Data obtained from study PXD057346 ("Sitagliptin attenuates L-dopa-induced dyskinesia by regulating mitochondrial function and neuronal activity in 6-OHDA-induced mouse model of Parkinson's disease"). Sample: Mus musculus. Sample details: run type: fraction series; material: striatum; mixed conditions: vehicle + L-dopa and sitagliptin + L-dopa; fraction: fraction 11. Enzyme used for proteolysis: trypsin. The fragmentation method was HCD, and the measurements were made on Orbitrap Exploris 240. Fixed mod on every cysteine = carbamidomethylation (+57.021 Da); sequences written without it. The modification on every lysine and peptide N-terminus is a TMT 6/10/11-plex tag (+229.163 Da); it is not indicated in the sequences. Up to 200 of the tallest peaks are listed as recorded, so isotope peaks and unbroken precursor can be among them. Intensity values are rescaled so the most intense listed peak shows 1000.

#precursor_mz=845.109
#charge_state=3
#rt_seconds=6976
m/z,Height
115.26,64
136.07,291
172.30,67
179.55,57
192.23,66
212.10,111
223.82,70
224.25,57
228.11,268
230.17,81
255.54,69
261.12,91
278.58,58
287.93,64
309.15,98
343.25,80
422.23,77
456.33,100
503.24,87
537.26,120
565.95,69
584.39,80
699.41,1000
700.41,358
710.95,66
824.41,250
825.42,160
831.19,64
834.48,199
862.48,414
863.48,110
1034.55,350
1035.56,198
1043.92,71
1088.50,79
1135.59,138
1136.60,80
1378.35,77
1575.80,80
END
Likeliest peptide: LLQDYPPNLDTPLPYLEFR
Est. probability: 90%
Modifications: only the fixed ones; Elemental formula: C117[13C]4H182N25[15N]O33; Theoretical neutral mass: 2532.3467 Da; From protein: SH3 and multiple ankyrin repeat domains protein 3 (Shank3, Q4ACU6); Location: 73-91; Species: Mus musculus; Order not fixed by the main ion series: P6-D10, P12-L13, P14-R19
Ion assignments:
  136.07 Y immonium
  212.10 internal PN
  230.17 intact tag
  261.12 internal YP
  309.15 internal PPN
  343.25 b1
  422.23 internal PPNL
  456.33 b2
  503.24 internal PYLE
  537.26 internal PPNLD
  584.39 b3
  699.41 b4
  700.41 b4 isotope
  824.41 y6
  825.42 y6 isotope
  834.48 a5
  862.48 b5
  863.48 b5 isotope
  1034.55 y8
  1035.56 y8 isotope
  1135.59 y9
  1136.60 y9 isotope